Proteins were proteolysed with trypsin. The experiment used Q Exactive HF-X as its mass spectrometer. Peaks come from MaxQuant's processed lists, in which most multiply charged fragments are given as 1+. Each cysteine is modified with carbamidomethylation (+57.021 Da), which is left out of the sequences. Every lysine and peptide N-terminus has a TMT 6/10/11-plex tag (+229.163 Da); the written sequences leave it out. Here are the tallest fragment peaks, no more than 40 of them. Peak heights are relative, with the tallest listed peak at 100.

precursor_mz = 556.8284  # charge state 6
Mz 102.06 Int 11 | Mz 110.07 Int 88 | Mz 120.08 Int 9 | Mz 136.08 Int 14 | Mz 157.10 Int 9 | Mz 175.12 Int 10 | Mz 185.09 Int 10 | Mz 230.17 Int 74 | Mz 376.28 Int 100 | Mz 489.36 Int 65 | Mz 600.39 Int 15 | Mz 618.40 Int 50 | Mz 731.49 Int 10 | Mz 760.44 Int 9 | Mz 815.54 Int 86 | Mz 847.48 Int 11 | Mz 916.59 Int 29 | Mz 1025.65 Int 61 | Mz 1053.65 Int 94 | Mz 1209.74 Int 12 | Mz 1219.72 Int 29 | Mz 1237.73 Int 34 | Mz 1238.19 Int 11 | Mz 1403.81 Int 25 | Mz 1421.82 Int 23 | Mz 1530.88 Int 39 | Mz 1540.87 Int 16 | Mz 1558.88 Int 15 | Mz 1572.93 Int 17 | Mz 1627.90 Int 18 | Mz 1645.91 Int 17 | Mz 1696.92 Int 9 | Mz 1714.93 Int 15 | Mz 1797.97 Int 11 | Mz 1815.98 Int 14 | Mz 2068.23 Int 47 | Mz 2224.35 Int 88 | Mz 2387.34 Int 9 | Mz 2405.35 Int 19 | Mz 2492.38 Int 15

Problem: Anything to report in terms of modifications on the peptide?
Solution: None to report.

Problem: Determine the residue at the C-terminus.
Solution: K, that is, lysine.

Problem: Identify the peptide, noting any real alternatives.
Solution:
1. KIDTHPSPSHSSTVKDSLIELK (99%)

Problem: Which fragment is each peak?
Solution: immonium E = 102.06, immonium H = 110.07, internal-PS-CO = 157.10, internal-PS = 185.09, whole tag = 230.17, y1+ = 376.28, y2+ = 489.36, y3-H2O+ = 600.39, y3+ = 618.40, y4+ = 731.49, b3+ = 815.54, b4+ = 916.59, a5+ = 1025.65, b5+ = 1053.65, a7+ = 1209.74, b7-H2O+ = 1219.72, b7+ = 1237.73, b17-NH3++ = 1238.19, b9-H2O+ = 1403.81, b9+ = 1421.82, a10+ = 1530.88, b10-H2O+ = 1540.87, b10+ = 1558.88, b11-H2O+ = 1627.90, b11+ = 1645.91, b12-H2O+ = 1714.93, b13-H2O+ = 1815.98, b16-H2O+ = 2387.34, b16+ = 2405.35, b17+ = 2492.38

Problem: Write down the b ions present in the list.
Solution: b3, b4, b5, b7, b9, b10, b11, b16 and b17.